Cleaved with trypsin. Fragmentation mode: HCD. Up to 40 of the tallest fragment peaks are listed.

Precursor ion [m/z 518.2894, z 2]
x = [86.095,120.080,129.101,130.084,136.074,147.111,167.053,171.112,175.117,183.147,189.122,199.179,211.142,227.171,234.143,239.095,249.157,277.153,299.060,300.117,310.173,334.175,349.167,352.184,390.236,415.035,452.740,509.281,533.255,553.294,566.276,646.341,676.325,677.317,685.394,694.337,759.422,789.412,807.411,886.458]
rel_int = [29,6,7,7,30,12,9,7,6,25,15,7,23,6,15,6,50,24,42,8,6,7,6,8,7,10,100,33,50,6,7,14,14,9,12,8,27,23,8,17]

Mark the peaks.
147.11 is y1; 234.14 is y2; 349.17 is y3; 533.26 is y5; 646.34 is y6; 759.42 is y7; 277.15 is b2; 390.24 is b3; 129.10 is y1-H2O; 130.08 is y1-NH3; 249.16 is a2; 509.28 is precursor-H2O++; 183.15 is int LP-CO; 211.14 is int LP; 300.12 is int PSN[Deamidated]; 86.10 is imm L/I; 136.07 is imm Y

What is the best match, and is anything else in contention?
YIILPSN[Deamidated]SK - 98%

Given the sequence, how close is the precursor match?
Theoretical m/z 518.2897; mass error -0.5 ppm.

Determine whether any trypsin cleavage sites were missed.
No missed sites.